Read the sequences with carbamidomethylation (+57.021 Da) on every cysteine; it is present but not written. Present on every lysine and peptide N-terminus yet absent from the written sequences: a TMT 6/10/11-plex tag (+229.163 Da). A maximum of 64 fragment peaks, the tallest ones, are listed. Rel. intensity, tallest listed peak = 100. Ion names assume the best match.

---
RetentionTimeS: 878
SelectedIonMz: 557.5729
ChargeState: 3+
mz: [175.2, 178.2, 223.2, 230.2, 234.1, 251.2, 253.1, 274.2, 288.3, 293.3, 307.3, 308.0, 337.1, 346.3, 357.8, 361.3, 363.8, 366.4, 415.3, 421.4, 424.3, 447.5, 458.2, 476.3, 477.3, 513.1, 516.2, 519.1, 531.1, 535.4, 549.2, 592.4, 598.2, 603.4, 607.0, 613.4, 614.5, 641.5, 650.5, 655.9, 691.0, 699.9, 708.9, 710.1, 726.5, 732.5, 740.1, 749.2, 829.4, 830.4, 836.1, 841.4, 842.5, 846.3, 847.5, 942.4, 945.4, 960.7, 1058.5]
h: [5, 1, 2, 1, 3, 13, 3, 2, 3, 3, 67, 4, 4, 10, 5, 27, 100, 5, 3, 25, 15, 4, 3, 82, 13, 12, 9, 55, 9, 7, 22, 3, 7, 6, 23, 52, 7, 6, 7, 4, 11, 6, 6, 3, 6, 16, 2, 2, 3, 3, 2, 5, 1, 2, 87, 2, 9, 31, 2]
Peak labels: 175.2 (y1 +R); 274.2 (y2 +V); 361.3 (y3 +S); 476.3 (y4 +D); 613.4 (y5 +H); 307.3 (y5(2+)); 726.5 (y6 +L); 363.8 (y6(2+)); 841.4 (y7 +D); 421.4 (y7(2+)); 641.5 (y11(2+)); 945.4 (b6); 1058.5 (b7 +L); 655.9 (b9(2+) +HD); 458.2 (y4-H2O); 592.4 (y11-H3PO4(2+)); 516.2 (b3-H3PO4); 603.4 (b4-H3PO4); 732.5 (b5-H3PO4); 424.3 (b6-H3PO4(2+)); 549.2 (b8-H3PO4(2+)); 607.0 (b9-H3PO4(2+)); 650.5 (b10-H3PO4(2+)); 699.9 (b11-H3PO4(2+)); 477.3 (y4+i); 614.5 (y5+i); 842.5 (y7+i)
Potential peptides: {"CGS(ph)SEDLHDSVR": 0.80, "CGSS(ph)EDLHDSVR": 0.20}
The peaks do not settle the modification site.
Source protein: Hepatoma-derived growth factor-related protein 2 (HDGFL2, Q7Z4V5)
Position in protein: 631-642
Organism: Homo sapiens
Observed mass: 1669.697 Da

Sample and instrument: Sample origin: Homo sapiens. RIPA lysis, FASP trypsin/LysC digestion, TMT10-plex labelling, TiO2 and Fe-NTA phosphopeptide enrichment, basic pH RP fractionation into 18 super-fractions, nanoLC C18, Orbitrap Fusion Lumos SPS-MS3. Recorded for this sample: strain: ALL-5 primary acute lymphoblastic leukemia cells; material: cells (G1 phase, elutriated); health: acute lymphoblastic leukemia; medium: Iscove's Modified Dulbecco's Medium with supplements; extract: phosphopeptide enriched (TiO2 and Fe-NTA). Enzyme used for proteolysis: trypsin. The mass spectrometer was Orbitrap Fusion Lumos. Fragment m/z values are accurate only to about 0.5.